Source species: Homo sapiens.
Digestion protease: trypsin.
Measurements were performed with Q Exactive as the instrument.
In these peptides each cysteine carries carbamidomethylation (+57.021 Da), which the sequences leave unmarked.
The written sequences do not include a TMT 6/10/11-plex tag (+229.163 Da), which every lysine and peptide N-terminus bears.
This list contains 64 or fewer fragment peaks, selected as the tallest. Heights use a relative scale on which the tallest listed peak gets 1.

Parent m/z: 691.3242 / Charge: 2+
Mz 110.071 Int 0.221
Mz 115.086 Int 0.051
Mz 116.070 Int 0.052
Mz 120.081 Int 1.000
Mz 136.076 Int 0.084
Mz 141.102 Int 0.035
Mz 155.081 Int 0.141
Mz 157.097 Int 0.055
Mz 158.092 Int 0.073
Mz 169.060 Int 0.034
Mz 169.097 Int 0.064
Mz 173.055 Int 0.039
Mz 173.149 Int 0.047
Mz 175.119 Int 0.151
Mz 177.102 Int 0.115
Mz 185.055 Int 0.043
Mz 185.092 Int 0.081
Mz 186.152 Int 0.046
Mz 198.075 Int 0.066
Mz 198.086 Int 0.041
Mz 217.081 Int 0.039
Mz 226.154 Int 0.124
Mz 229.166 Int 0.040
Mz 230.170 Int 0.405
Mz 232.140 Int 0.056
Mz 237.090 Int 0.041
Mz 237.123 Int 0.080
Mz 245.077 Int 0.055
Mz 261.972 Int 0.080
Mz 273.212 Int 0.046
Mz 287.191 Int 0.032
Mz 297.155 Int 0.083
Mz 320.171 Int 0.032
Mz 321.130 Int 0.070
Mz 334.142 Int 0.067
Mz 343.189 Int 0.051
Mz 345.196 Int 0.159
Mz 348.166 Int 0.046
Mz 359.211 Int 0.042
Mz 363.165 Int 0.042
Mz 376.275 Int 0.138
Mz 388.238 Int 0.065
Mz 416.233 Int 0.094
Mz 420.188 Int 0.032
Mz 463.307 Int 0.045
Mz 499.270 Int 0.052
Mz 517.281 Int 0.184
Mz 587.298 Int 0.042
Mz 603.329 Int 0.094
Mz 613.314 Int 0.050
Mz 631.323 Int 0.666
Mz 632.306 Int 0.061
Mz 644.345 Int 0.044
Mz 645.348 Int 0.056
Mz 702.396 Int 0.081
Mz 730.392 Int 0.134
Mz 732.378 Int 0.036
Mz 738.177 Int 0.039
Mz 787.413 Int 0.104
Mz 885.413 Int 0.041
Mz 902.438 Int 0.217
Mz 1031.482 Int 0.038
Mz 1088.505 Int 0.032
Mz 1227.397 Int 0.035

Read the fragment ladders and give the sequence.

The neutral mass calculated from the precursor m/z 691.3242 and charge 2+ is 1380.634 Da.

Here is the b series, read from the N-terminus and starting from a proton (1.007):
b1 345.196: +344.189 = D with the terminal +229.16
b2 416.233: +71.037 = A
b3 517.281: +101.048 = T
b4 631.323: +114.042 = N
b5 730.392: +99.069 = V
b6 787.413: +57.021 = G
b7 902.438: +115.025 = D
b8 1031.482: +129.044 = E
b9 1088.505: +57.023 = G
End of the b ladder to MH+ - H2O: 275.13 = tentatively F + Q, order unknown

Combined: DATNVGDEG[275.13]. These steps give only the mass of each gap.

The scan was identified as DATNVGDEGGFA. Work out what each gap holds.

GFA weighs 275.127, for the gap of 275.13.
The peptide's calculated mass is 1380.636 Da.

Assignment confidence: confident
Marked peaks: 237.123 y2, 345.196 b1, 416.233 b2, 517.281 b3, 631.323 b4, 730.392 b5, 787.413 b6, 902.438 b7, 1031.482 b8, 1088.505 b9, 499.270 b3-H2O, 613.314 b4-H2O, 885.413 b7-NH3, 388.238 a2, 603.329 a4, 702.396 a5, 157.097 int VG, 173.055 int GD, 217.081 int DE-CO, 245.077 int DE, 120.081 imm F, 230.170 intact tag